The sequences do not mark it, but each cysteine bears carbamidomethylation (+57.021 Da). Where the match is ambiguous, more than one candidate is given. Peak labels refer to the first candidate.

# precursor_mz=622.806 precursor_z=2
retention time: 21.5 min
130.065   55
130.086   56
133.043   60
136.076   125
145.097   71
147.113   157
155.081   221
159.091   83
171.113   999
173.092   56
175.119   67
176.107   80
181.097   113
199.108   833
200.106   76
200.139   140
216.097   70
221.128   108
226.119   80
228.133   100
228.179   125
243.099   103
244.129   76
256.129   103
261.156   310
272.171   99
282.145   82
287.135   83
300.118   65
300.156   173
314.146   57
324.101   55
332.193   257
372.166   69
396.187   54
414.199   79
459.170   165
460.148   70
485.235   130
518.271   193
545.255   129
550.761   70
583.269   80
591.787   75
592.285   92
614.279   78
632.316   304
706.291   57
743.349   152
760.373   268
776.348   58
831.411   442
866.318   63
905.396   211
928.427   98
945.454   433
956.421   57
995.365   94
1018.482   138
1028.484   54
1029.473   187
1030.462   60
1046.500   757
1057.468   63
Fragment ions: 147.113: y1 | 261.156: y2 | 332.193: y3 | 518.271: y4 | 632.316: y5 | 760.373: y6 | 831.411: y7 | 945.454: y8 | 1046.500: y9 | 199.108: b2 | 300.156: b3 | 414.199: b4 | 485.235: b5 | 130.086: y1-NH3 | 244.129: y2-NH3 | 743.349: y6-NH3 | 928.427: y8-NH3 | 1028.484: y9-H2O | 1029.473: y9-NH3 | 550.761: y10-NH3++ | 181.097: b2-H2O | 282.145: b3-H2O | 396.187: b4-H2O | 171.113: a2 | 145.097: internal-AT-CO | 155.081: internal-AT-H2O | 173.092: internal-AT | 216.097: internal-TN | 287.135: internal-ATN | 314.146: internal-NAQ | 372.166: internal-NWA | 159.091: imm W
Shortlist:
#1 (+26.02)-TATNAQNWANK | 0.85
Mods: an acetaldehyde adduct on the N-terminus
Theoretical neutral mass: 1243.5945 Da
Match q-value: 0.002
Observed mass: 1243.597 Da

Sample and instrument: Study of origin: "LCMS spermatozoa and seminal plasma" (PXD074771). Sample species: Equus caballus. The sample: material: seminal plasma. Proteins were digested with trypsin. Acquisition details: instrument Q Exactive HF, fragmentation HCD.